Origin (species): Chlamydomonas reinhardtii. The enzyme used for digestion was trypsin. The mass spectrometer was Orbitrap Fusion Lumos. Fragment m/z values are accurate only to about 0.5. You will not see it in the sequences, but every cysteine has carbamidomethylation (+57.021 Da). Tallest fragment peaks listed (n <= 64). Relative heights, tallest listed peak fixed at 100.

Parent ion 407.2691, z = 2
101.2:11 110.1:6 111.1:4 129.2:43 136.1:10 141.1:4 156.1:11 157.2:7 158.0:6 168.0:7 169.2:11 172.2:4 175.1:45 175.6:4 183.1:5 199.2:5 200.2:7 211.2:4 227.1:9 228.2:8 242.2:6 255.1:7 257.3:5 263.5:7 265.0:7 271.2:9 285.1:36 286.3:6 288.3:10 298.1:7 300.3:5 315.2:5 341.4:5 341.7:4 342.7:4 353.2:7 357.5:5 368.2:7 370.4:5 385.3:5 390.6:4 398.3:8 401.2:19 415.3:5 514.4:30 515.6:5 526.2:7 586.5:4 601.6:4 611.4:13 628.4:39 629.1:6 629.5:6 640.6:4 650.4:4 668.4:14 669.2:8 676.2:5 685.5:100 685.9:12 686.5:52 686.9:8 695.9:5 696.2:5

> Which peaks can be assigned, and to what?
175.1 = y1 | 288.3 = y2 | 401.2 = y3 | 514.4 = y4 | 628.4 = y5 | 685.5 = y6 | 300.3 = b3 | 271.2 = y2-NH3 | 668.4 = y6-NH3 | 169.2 = b2-NH3 | 101.2 = a1 | 611.4 = y5-NH3 or a6 | 515.6 = y4 isotope | 669.2 = y6-NH3 isotope

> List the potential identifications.
KGNLIIR 0.99

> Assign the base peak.
The ion observed at m/z 685.5 is y6. It represents the last 6 residues (GNLIIR), charge 1+.

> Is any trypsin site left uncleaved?
n = 1; after K1.

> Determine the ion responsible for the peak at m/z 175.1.
The signal at m/z 175.1 corresponds to y1, namely the last residue (R), charge 1+.

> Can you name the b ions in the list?
b3.